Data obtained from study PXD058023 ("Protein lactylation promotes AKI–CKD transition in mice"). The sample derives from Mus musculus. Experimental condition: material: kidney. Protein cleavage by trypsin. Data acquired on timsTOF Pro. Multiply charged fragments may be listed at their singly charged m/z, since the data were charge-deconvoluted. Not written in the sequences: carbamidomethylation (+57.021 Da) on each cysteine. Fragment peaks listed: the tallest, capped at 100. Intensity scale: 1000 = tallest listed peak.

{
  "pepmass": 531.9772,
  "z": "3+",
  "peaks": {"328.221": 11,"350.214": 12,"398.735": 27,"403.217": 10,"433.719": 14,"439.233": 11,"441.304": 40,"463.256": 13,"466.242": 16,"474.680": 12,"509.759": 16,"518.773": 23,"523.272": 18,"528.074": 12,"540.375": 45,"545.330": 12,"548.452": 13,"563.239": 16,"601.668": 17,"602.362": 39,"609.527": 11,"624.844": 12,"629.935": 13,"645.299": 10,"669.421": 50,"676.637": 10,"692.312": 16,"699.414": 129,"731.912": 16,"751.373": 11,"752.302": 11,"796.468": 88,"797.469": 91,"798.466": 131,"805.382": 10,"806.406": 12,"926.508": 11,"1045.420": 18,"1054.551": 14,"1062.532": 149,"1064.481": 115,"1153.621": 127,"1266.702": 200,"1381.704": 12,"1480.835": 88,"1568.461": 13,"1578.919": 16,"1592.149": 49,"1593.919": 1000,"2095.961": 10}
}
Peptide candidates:
1) IK[hydroxyisobutyryl]LVEEPPTTKPR | 0.80
2) something else | 0.20
Identified fragments:
| m/z | ion |
|---|---|
| 328.221 | b(2) |
| 350.214 | y(6)++ |
| 398.735 | y(7)++ |
| 441.304 | b(3) |
| 463.256 | y(8)++ |
| 518.773 | y(9)-H2O++ |
| 540.375 | b(4) |
| 602.362 | y(5) |
| 624.844 | y(11)-H2O++ |
| 669.421 | b(5) |
| 699.414 | y(6) |
| 731.912 | y(12)-H2O++ |
| 796.468 | y(7) |
| 797.469 | precursor++ |
| 798.466 | b(6) |
| 1054.551 | y(9) |
| 1153.621 | y(10) |
| 1266.702 | y(11) |
| 1480.835 | y(12) |
| 1593.919 | precursor |